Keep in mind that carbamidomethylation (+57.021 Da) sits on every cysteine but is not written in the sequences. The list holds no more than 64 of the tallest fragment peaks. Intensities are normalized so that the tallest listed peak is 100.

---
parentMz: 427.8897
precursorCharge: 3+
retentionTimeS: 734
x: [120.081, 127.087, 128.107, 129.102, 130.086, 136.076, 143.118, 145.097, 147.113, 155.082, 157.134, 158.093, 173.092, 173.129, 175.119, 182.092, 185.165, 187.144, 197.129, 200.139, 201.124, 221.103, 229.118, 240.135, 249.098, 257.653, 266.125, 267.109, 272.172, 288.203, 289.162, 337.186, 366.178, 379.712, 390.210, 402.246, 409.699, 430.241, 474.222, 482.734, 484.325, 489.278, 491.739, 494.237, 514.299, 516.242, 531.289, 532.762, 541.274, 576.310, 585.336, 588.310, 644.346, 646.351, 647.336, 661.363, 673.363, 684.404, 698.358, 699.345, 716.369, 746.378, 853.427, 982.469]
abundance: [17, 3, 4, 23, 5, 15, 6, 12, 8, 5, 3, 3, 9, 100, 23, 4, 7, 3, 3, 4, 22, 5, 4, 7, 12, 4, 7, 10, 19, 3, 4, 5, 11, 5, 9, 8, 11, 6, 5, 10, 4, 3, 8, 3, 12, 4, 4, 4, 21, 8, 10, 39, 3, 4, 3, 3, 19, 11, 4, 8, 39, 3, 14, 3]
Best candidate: SLVEHQGENLR (prob. 0.99)
PTMs: none
Precursor error: -0.0 ppm
Bond coverage: 9 of 10
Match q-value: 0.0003
Measured neutral mass: 1280.647 Da
Residues the ladder does not order: S1-L2
Annotation:
- 175.119: y1
- 288.203: y2
- 402.246: y3
- 531.289: y4
- 588.310: y5
- 716.369: y6
- 853.427: y7
- 982.469: y8
- 491.739: y8++
- 541.274: y9++
- 201.124: b2
- 158.093: y1-NH3
- 698.358: y6-H2O
- 699.345: y6-NH3
- 482.734: y8-H2O++
- 532.762: y9-NH3++
- 173.129: a2
- 229.118: int(VE)
- 249.098: int(EH-H2O)
- 266.125: int(HQ)
- 267.109: int(EH)
- 366.178: int(VEH)
- 494.237: int(VEHQ)

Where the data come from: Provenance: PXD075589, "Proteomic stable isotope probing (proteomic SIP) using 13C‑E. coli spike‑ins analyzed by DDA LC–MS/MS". enzyme=trypsin. Mass spectrometer Orbitrap Fusion, fragmentation HCD.